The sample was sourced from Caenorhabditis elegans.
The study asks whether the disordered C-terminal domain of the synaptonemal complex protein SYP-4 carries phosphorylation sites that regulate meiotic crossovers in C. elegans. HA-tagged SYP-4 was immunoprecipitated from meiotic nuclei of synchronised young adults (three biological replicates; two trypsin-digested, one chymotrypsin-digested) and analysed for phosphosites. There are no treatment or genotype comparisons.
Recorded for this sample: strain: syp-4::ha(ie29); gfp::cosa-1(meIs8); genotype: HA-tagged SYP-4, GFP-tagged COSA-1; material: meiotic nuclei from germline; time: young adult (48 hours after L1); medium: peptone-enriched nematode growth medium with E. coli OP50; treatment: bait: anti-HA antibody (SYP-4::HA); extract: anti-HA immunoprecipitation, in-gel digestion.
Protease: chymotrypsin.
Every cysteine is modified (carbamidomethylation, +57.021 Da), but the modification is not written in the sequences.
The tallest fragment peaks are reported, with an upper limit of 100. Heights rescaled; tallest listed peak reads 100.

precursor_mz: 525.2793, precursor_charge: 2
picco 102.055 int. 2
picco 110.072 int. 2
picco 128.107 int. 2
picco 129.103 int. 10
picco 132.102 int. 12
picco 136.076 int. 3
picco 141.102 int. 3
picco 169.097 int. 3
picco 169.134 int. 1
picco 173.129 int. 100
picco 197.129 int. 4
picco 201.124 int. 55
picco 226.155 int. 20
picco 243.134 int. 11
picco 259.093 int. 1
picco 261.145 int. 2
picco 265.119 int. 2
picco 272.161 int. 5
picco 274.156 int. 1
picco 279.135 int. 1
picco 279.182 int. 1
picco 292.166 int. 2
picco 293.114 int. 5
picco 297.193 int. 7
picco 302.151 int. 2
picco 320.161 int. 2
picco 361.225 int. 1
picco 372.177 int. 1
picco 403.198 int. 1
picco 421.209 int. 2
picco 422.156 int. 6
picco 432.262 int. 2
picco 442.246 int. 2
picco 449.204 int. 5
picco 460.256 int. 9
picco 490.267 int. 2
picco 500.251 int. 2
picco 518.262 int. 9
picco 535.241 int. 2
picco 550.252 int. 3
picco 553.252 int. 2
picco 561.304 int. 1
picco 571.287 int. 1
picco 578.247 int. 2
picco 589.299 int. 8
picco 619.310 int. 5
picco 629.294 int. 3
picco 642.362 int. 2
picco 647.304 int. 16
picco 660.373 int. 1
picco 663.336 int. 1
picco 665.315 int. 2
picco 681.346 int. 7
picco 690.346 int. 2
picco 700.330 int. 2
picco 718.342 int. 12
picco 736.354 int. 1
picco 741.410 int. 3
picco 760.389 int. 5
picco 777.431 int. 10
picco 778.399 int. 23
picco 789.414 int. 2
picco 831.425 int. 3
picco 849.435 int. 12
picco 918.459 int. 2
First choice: SLAPKYEEL (near certain)
Modifications: none
Chemical formula: C48H76N10O16
Precursor error: -0.0 ppm
Intensity explained: 78%
From protein: Protein disulfide-isomerase (pdi-3, G5ED07)
Residues: 397-405
Taxon: Caenorhabditis elegans
Precursor neutral mass: 1048.544 Da
Order not fixed by the main ion series: S1-L2
Peak annotations: {"imm E": 102.055, "y1": 132.102, "imm Y": 136.076, "internal AP-CO": 141.102, "internal AP": 169.097, "a2": 173.129, "b2": 201.124, "internal PK": 226.155, "y2-H2O": 243.134, "internal EE": 259.093, "y2": 261.145, "internal YE-CO": 265.119, "b3": 272.161, "internal KY": 292.166, "internal YE": 293.114, "internal APK": 297.193, "y3-H2O": 372.177, "internal KYE-H2O": 403.198, "internal KYE": 421.209, "internal YEE": 422.156, "internal APKY": 460.256, "internal PKYE": 518.262, "y4-H2O": 535.241, "internal KYEE": 550.252, "y4": 553.252, "b6-H2O": 642.362, "internal PKYEE": 647.304, "b6": 660.373, "y5-H2O": 663.336, "y5": 681.346, "y6-H2O": 760.389, "y6": 778.399, "b7": 789.414, "y7-H2O": 831.425, "y7": 849.435, "b8": 918.459}